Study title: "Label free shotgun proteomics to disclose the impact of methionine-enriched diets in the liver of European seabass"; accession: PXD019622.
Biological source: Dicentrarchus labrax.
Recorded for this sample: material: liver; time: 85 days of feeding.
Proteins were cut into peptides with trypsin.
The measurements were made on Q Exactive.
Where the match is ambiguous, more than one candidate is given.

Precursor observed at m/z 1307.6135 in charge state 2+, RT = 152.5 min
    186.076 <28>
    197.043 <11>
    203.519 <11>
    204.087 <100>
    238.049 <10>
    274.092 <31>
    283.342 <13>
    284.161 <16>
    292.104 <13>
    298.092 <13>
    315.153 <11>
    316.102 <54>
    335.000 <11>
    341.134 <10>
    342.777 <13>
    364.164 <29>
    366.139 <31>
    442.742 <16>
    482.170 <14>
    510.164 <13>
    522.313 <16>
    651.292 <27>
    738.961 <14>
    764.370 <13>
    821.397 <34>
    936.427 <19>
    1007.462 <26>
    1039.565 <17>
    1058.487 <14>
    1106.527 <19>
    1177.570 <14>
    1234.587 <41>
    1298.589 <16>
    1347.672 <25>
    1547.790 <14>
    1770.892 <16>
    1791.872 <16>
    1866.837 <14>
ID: SDC[Carbamidomethyl]FVTLEDTVLGAVADGLTWC[Carbamidomethyl]GK, 0.99
Modifications: carbamidomethylation on C3 and carbamidomethylation on C22; Chemical formula: C113H176N28O39S2; Calculated monoisotopic mass: 2613.2091 Da; Mass error: +1.3 ppm; Backbone bonds with an ion: 13 of 23; Source protein: ADP-ribosyl cyclase/cyclic ADP-ribose hydrolase (LOC127369633, A0A8P4GLJ4); Observed mass: 2613.212 Da
Peak assignments: y3 364.16, a4 482.17, b4 510.16, y5 651.29, y6 764.37, y7 821.40, y8 936.43, y9 1007.46, y10 1106.53, y11 1177.57, y12 1234.59, y13 1347.67, y15 1547.79, y17 1791.87